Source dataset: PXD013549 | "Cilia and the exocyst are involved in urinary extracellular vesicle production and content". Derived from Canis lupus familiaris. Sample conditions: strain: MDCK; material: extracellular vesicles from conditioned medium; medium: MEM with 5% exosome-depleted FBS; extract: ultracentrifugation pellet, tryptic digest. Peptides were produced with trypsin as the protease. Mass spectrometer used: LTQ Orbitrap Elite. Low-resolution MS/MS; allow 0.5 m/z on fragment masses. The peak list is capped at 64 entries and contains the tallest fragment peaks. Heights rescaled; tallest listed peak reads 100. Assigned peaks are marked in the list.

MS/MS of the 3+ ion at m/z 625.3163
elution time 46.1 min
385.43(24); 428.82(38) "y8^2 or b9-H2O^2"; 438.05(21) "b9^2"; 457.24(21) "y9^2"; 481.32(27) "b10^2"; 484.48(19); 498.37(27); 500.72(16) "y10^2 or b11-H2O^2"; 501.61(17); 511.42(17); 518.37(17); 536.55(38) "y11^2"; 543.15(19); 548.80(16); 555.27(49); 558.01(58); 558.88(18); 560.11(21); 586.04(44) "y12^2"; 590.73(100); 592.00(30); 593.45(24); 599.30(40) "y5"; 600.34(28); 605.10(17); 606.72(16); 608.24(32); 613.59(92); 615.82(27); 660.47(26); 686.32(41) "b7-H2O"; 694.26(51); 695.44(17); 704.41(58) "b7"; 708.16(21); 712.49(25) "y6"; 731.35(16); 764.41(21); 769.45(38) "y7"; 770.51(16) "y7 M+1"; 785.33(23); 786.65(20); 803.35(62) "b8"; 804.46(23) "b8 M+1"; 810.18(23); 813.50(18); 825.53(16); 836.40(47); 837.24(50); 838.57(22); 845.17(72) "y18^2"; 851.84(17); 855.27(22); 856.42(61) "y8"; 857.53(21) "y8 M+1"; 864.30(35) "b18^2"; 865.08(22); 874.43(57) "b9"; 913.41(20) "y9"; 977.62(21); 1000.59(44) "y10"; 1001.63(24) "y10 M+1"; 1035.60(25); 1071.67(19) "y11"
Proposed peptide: (cam)-KASSEGSVASGSGLDSLHK [0.80] or K(cam)ASSEGSVASGSGLDSLHK [0.05]
Measured neutral mass: 1872.927 Da